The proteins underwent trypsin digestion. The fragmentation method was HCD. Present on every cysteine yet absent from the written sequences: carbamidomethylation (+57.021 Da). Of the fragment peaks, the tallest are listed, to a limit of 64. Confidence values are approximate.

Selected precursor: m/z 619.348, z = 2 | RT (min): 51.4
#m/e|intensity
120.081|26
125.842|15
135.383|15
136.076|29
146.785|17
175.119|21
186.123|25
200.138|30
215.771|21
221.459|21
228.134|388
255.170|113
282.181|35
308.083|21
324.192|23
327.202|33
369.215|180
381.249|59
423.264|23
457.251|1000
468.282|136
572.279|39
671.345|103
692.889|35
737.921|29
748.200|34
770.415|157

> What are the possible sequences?
(ac)-VLNVVVDPQGR (99%)

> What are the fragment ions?
175.119 [y1] | 457.251 [y4] | 572.279 [y5] | 671.345 [y6] | 770.415 [y7] | 255.170 [b2] | 369.215 [b3] | 468.282 [b4] | 200.138 [int(LN-CO)] | 228.134 [int(LN)] | 327.202 [int(LNV)]

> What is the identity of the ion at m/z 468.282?
Ion b4 is the peak at m/z 468.282: the first 4 residues (VLNV), charge 1+.